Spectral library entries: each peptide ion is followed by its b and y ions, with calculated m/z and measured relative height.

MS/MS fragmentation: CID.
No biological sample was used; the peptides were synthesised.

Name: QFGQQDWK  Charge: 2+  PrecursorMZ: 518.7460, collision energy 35
147.1128[2] <y1>
276.1343[13] <b2>
333.1557[100] <b3>
333.1921[100] <y2>
352.6718[6] <y5++>
381.1825[25] <y6++>
448.2191[50] <y3>
454.7167[4] <y7++>
461.2143[9] <b4>
576.2776[73] <y4>
589.2729[2] <b5>
704.2998[36] <b6>
704.3362[36] <y5>
761.3577[45] <y6>
890.3792[5] <b7>
908.4261[2] <y7>

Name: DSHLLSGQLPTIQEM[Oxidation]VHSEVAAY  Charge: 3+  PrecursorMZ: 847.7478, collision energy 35
253.1183[3] <y2>
324.1554[4] <y3>
327.1663[1] <b6++>
340.1252[1] <b3>
423.2238[2] <y4>
438.2165[1] <y8++>
453.2092[1] <b4>
476.2484[2] <b9++>
552.2664[1] <y5>
566.2933[3] <b5>
575.2986[1] <b11++>
576.2555[1] <y10++>
631.8406[4] <b12++>
639.2985[2] <y6>
640.2848[2] <y11++>
653.3253[2] <b6>
695.8699[5] <b13++>
696.8268[4] <y12++>
760.3912[6] <b14++>
776.3574[5] <y7>
795.8771[11] <y14++>
833.9089[3] <b15++>
838.4053[3] <b8>
852.4191[1] <y15++>
875.4258[2] <y8>
883.4431[8] <b16++>
916.4484[1] <y16++>
944.9591[1] <y17++>
951.4894[12] <b9>
988.4751[2] <y18++>
995.4886[3] <b18++>
1022.4612[1] <y9>
1045.0172[1] <y19++>
1048.5422[1] <b10>
1060.0099[36] <b19++>
1101.5592[2] <y20++>
1109.5441[81] <b20++>
1145.0626[100] <b21++>
1149.5898[2] <b11>
1151.5038[2] <y10>
1180.5812[90] <b22++>
1213.6046[1] <y22++>
1262.6740[1] <b12>
1279.5624[1] <y11>
1390.7325[1] <b13>
1392.6464[1] <y12>
1493.6941[1] <y13>
1519.7751[1] <b14>
1590.7468[1] <y14>
1703.8309[1] <y15>
1765.8789[1] <b16>
1902.9379[1] <b17>

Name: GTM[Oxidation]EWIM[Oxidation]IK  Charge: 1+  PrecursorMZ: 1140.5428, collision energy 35
407.2323[54] <y3>
435.1544[4] <b4>
520.3163[45] <y4>
621.2337[21] <b5>
706.3956[84] <y5>
734.3178[54] <b6>
835.4382[20] <y6>
881.3532[44] <b7>
982.4736[11] <y7>
994.4373[100] <b8>
1083.5214[2] <y8>

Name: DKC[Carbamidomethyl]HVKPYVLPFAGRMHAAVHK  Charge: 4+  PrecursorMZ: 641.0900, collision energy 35
181.0778[1] <b4+++>
214.1006[1] <b5+++>
221.4626[1] <y6+++>
244.1292[3] <b2>
256.7989[1] <b6+++>
263.1608[1] <y5++>
265.1428[1] <y7+++>
271.1130[1] <b4++>
284.1717[3] <y2>
289.1498[1] <b7+++>
317.1765[1] <y8+++>
320.6472[1] <b5++>
336.1836[1] <y9+++>
343.5042[1] <b8+++>
359.8627[4] <y10+++>
383.2401[2] <y3>
384.6947[8] <b6++>
397.2105[4] <y7++>
404.1598[3] <b3>
408.8855[1] <y11+++>
414.2217[1] <b10+++>
433.2211[2] <b7++>
441.2364[17] <y12+++>
446.5727[1] <b11+++>
454.2773[2] <y4>
475.2611[2] <y8++>
478.9311[3] <y13+++>
495.5955[2] <b12+++>
511.9539[2] <y14+++>
514.7527[5] <b8++>
519.2745[1] <b13+++>
525.3143[6] <y5>
538.2817[1] <b14+++>
539.2903[6] <y10++>
541.2188[8] <b4>
564.2869[16] <b9++>
566.3083[2] <y15+++>
598.6592[32] <y16+++>
612.8246[56] <y11++>
620.8290[43] <b10++>
633.9955[2] <b16+++>
640.2872[1] <b5>
661.3510[100] <y12++>
662.3733[18] <y6>
669.3553[2] <b11++>
674.3804[5] <y18+++>
679.6818[2] <b17+++>
703.3609[5] <b18+++>
717.8930[20] <y13++>
727.0399[10] <b19+++>
742.8896[2] <b12++>
767.4272[30] <y14++>
768.3821[21] <b6>
773.4102[30] <y20+++>
778.4081[3] <b13++>
793.4138[3] <y7>
805.7490[18] <b21+++>
806.9189[12] <b14++>
848.9589[6] <y15++>
865.4349[2] <b7>
897.4852[31] <y16++>
949.5149[1] <y8>
950.4897[1] <b16++>
961.5327[2] <y17++>
1006.5363[1] <y9>
1019.0191[2] <b17++>
1028.4982[1] <b8>
1054.5377[1] <b18++>
1077.5735[1] <y10>
1079.5964[1] <y19++>
1090.0563[1] <b19++>
1127.5667[2] <b9>
1139.5905[5] <b20++>
1159.6117[1] <y20++>
1223.6592[1] <y21++>
1224.6418[1] <y11>
1240.6506[6] <b10>
1321.6946[1] <y12>

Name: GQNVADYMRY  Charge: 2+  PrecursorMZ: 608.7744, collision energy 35
182.0812[4] <y1>
186.0873[9] <b2>
300.1302[12] <b3>
338.1823[24] <y2>
374.1602[1] <y5++>
399.1987[36] <b4>
459.2129[2] <y7++>
469.2228[19] <y3>
470.2358[14] <b5>
516.2344[10] <y8++>
518.2375[65] <b9++>
580.2637[3] <y9++>
585.2627[16] <b6>
632.2861[22] <y4>
747.3130[29] <y5>
748.3260[16] <b7>
818.3502[100] <y6>
879.3665[12] <b8>
917.4186[12] <y7>
1031.4615[24] <y8>
1035.4677[13] <b9>

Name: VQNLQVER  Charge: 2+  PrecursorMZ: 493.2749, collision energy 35
175.1190[4] <y1>
228.1343[27] <b2>
266.1479[1] <y4++>
304.1616[11] <y2>
322.6899[1] <y5++>
342.1772[7] <b3>
379.7114[1] <y6++>
403.2299[13] <y3>
443.7407[13] <y7++>
455.2613[10] <b4>
531.2885[20] <y4>
583.3198[4] <b5>
644.3726[15] <y5>
682.3882[7] <b6>
758.4155[100] <y6>
811.4308[4] <b7>
886.4741[1] <y7>

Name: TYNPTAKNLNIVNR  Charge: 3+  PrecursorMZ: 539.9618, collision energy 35
175.1190[1] <y1>
251.1608[1] <y4++>
265.1183[28] <b2>
289.1619[2] <y2>
308.1823[1] <y5++>
364.7243[1] <y6++>
379.1612[10] <b3>
388.2303[16] <y3>
476.2140[2] <b4>
485.7932[2] <y8++>
501.3144[8] <y4>
502.2640[5] <b9++>
521.3118[23] <y9++>
559.2855[3] <b10++>
571.8356[4] <y10++>
577.2617[1] <b5>
615.3573[14] <y5>
615.8275[14] <b11++>
620.3621[74] <y11++>
648.2988[1] <b6>
665.3617[1] <b12++>
677.3835[100] <y12++>
722.3832[1] <b13++>
728.4413[1] <y6>
758.9152[2] <y13++>
776.3937[1] <b7>
842.4843[1] <y7>
890.4366[1] <b8>
970.5792[1] <y8>
1003.5208[1] <b9>
1041.6163[1] <y9>
1117.5636[1] <b10>

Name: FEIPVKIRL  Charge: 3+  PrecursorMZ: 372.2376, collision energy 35
132.1019[1] <y1>
201.1472[1] <y3++>
265.1947[2] <y4++>
277.1183[24] <b2>
288.2030[1] <y2>
314.7289[3] <y5++>
357.7129[2] <b6++>
363.2552[46] <y6++>
390.2024[3] <b3>
401.2871[11] <y3>
414.2549[1] <b7++>
419.7973[100] <y7++>
484.3186[86] <y8++>
487.2551[3] <b4>
529.3820[6] <y4>
586.3235[2] <b5>
628.4504[2] <y5>
725.5032[4] <y6>
827.5026[1] <b7>

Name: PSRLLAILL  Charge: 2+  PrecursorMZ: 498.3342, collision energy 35
185.0921[1] <b2>
245.1860[28] <y2>
284.1843[1] <b5++>
319.7029[5] <b6++>
341.1932[3] <b3>
358.2700[3] <y3>
376.2449[44] <b7++>
406.2918[1] <y7++>
429.3072[3] <y4>
432.7869[100] <b8++>
454.2773[5] <b4>
542.3912[1] <y5>
567.3613[12] <b5>
638.3984[18] <b6>
655.4753[1] <y6>
751.4825[87] <b7>
811.5764[1] <y7>
864.5665[15] <b8>
898.6084[1] <y8>